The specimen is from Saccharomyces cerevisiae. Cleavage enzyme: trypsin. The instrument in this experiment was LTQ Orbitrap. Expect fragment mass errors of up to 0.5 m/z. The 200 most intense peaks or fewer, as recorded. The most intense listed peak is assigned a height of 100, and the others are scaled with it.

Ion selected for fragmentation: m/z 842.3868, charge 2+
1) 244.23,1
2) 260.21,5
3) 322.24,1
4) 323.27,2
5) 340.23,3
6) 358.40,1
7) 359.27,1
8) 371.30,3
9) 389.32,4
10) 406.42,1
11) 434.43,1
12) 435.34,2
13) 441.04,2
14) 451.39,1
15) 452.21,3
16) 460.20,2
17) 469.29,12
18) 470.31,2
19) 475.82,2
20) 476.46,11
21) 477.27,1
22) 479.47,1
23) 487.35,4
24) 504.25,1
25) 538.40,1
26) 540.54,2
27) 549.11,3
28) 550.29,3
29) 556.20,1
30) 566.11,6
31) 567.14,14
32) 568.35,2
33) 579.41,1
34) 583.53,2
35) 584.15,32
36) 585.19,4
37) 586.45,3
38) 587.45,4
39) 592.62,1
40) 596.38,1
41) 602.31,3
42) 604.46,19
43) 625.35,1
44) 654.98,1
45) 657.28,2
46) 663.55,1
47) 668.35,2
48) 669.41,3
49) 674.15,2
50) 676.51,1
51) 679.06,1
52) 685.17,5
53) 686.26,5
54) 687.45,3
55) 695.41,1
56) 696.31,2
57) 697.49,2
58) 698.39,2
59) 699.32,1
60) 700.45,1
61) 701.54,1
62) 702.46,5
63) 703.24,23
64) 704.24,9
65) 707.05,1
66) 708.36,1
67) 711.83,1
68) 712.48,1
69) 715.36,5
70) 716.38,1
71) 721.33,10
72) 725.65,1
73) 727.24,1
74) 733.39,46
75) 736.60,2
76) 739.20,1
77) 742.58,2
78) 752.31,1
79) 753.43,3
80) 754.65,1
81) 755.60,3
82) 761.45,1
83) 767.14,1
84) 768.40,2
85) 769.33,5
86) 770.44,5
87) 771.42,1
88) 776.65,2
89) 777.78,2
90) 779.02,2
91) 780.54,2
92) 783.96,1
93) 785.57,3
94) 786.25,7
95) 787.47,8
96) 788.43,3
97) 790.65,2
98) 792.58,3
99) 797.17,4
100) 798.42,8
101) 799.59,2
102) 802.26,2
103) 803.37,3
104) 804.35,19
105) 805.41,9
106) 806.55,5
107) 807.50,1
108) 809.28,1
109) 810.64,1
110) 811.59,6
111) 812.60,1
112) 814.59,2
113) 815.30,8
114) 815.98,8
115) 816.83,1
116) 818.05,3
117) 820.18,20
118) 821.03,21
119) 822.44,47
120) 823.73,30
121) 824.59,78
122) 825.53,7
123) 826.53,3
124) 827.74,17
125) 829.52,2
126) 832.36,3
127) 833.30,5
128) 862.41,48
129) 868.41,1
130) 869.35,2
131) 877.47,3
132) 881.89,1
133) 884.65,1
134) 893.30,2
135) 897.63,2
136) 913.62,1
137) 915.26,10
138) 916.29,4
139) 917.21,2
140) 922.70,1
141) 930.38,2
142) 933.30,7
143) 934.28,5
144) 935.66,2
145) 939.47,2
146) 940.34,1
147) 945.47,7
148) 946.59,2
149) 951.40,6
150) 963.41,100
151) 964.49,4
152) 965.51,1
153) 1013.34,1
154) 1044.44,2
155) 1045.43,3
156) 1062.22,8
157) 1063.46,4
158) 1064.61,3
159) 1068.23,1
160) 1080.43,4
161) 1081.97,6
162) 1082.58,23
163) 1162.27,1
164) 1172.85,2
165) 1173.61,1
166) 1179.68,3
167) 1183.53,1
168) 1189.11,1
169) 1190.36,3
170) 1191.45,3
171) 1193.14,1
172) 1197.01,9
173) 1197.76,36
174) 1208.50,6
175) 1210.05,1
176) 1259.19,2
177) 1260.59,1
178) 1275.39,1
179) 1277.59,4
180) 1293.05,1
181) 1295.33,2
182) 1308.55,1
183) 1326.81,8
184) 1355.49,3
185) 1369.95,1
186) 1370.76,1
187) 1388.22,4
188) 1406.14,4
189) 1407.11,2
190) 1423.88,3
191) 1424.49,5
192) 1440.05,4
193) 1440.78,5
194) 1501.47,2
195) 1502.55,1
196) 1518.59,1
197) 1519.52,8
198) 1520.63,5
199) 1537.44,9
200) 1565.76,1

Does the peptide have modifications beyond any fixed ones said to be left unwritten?
Yes. Reportable: a heavy SILAC label on K14.

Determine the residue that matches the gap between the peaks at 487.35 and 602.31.
Gap 114.96: aspartate (D), residue mass 115.03.

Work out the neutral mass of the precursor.
1682.759 Da, where the mass equals 2 times (m/z − 1.00728).

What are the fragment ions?
y(9) at 1082.58 | y(10) at 1197.76 | y(11) at 1326.81 | y(12) at 1440.78 | b(4) at 487.35 | b(5) at 602.31 | b(6) at 715.36 | b(8) at 945.47 | y(8)-H2O at 951.40 | y(8)-H2O++ at 476.46 | y(10)-H2O at 1179.68 | b(3)-H2O at 340.23 | b(4)-H2O at 469.29 | b(5)-H2O at 584.15 | b(6)-NH3 at 698.39 | b(7)-H2O at 798.42 | y(6)-H2O or y(12)++ at 721.33 | b(6)-NH3 13C at 699.32 | b(6) 13C at 716.38 | b(7)-H2O 13C at 799.59 | b(8) 13C at 946.59

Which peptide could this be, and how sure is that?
{"ENNEDLTEEQSEIK[Label:13C(6)]": "confident, 99%"}

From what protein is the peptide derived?
GrpE protein homolog, mitochondrial (MGE1, P38523), residues 55 to 68.

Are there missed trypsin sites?
Count: 0.

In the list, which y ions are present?
y9, y10, y11 and y12.

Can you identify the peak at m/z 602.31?
At m/z 602.31: b(5), corresponding to the first 5 residues (ENNED), charge 1+.